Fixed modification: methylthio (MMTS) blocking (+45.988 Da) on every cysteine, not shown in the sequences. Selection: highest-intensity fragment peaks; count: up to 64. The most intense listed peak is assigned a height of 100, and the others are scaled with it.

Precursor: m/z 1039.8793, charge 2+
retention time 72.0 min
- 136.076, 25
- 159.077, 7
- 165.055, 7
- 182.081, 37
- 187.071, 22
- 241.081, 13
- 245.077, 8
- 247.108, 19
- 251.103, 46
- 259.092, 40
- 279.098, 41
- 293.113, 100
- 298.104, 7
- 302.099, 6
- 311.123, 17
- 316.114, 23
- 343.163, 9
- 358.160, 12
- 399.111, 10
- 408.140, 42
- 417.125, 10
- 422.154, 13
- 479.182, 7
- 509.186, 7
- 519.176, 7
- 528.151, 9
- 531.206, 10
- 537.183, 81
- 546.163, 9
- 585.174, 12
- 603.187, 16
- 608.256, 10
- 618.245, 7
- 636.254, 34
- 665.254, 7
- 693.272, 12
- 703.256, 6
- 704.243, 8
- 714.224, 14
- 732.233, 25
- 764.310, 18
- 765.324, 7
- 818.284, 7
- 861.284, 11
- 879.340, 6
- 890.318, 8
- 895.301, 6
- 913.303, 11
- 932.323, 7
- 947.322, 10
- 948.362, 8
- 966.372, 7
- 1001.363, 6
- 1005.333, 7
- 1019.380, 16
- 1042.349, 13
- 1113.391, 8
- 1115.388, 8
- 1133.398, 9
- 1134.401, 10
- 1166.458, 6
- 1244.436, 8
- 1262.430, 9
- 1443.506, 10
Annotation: y1 +Y 182.081, y2 +E 311.123, y8 913.303, y9 +E 1042.349, y10 +A 1113.391, y14 1443.506, b2 +DY 279.098, b3 +E 408.140, b4 +E 537.183, b5 +V 636.254, b6 +G 693.272, b7 +A 764.310, b8 +D 879.340, b9 +S 966.372, b11 +AE 1166.458, y2-H2O 293.113, y3-H2O 422.154, y4-H2O 479.182, y8-H2O 895.301, b4-H2O 519.176, b5-H2O 618.245, b9-H2O 948.362, a2 251.103, a4 509.186, a5 608.256, int SA 159.077, int AD 187.071, int EE-H2O 241.081, int DE 245.077, int EE 259.092, int EGE-H2O 298.104, int EGD 302.099, int EGE 316.114, int VGAD 343.163, int EEV 358.160, int EGDD 417.125, immonium Y 136.076
Call: DYEEVGADSAEGDDEGEEY (very strong, 99%)
Molecular formula: C84H115N19O43 | Intensity explained: 73% | Protein match: Tubulin alpha-1C chain (Tuba1c, Q6AYZ1) | Residues: 431-449 | Species: Rattus norvegicus | Precursor neutral mass: 2077.744 Da | Order not shown by the fragments: D1-Y2, G12-E17

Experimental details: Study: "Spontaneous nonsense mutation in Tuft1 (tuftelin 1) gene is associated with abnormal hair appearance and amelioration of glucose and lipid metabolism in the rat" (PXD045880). The sample was obtained from Rattus norvegicus. The study asks how a spontaneous nonsense mutation in the Tuft1 gene, found in the BXH6 recombinant inbred rat strain, affects glucose and lipid metabolism. Liver proteomes of four wild-type and four Tuft1 mutant BXH6 rats were compared by label-free DDA proteomics. Experimental condition: strain: BXH6 recombinant inbred; material: liver; genotype: Tuft1 nonsense mutant. Proteolysis: trypsin. Instrument: Orbitrap Exploris 480 (fragmentation by HCD).